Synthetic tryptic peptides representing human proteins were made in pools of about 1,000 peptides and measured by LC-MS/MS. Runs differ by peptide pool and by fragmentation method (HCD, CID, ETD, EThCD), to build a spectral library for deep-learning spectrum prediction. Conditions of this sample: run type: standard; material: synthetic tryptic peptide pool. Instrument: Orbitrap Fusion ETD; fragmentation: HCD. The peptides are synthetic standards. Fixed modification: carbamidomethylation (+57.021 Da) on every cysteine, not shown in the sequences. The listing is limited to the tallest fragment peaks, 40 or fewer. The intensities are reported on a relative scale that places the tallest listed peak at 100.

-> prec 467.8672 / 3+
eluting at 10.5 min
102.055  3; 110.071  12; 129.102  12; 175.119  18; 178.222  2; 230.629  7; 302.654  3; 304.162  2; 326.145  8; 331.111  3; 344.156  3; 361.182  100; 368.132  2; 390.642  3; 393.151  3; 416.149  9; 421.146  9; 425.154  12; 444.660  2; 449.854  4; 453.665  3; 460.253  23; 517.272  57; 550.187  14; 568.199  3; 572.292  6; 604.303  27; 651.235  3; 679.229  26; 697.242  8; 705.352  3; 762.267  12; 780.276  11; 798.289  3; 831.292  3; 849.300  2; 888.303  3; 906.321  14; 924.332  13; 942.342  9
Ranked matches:
#1 EGDHEETSGVGER (99%)
Modifications: none
Chemical formula: C54H84N18O26
Precursor mass error: -0.5 ppm
Intensity explained: 77%
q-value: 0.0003
Fragment assignments:
175.119: y1
304.162: y2
361.182: y3
460.253: y4
230.629: y4 2+
517.272: y5
604.303: y6
302.654: y6 2+
705.352: y7
568.199: b5
697.242: b6
798.289: b7
942.342: b9
344.156: y3-NH3
421.146: b4-H2O
550.187: b5-H2O
679.229: b6-H2O
780.276: b7-H2O
390.642: b7-H2O 2+
924.332: b9-H2O
102.055: a1
110.071: imm H